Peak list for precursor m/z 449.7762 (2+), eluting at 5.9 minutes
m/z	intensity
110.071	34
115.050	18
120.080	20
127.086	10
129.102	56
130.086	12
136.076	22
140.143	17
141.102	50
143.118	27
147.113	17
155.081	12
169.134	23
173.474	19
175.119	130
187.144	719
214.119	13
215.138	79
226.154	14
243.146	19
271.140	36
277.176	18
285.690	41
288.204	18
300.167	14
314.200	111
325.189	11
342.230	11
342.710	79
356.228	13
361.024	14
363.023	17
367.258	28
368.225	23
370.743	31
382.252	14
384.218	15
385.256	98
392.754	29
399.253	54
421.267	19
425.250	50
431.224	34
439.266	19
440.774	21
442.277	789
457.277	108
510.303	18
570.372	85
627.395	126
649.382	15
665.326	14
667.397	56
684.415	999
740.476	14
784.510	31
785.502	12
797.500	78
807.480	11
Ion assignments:
| m/z | ion |
|---|---|
| 175.119 | y1 |
| 288.204 | y2 |
| 385.256 | y3 |
| 442.277 | y4 |
| 684.415 | y5 |
| 342.710 | y5^2 |
| 797.500 | y6 |
| 399.253 | y6^2 |
| 215.138 | b2 |
| 457.277 | b3 |
| 368.225 | y3-17 |
| 425.250 | y4-17 |
| 439.266 | b3-18 |
| 187.144 | a2 |
| 440.774 | p-18^2 |
| 127.086 | internal GP-28 |
| 155.081 | internal GP |
| 300.167 | internal K[GG]G |
| 356.228 | internal LK[GG] |
| 510.303 | internal LK[GG]GP |
Peptide call: TLK[GG]GPLR
ID confidence: 0.99
Calculated mass: 897.5396 Da
Error: -1.9 ppm
From protein: Sodium- and chloride-dependent GABA transporter 2 (Slc6a13, P31649)
Protein positions: 555-561
Taxon: Mus musculus

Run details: Sample from Mus musculus. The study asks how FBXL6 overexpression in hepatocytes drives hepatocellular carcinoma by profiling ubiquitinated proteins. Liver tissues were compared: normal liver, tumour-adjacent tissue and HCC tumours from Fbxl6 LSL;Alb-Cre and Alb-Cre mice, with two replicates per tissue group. Sample details: material: liver tissue; health: hepatocellular carcinoma. Digestion of the proteins employed trypsin. Spectra were recorded on Orbitrap Fusion using HCD fragmentation.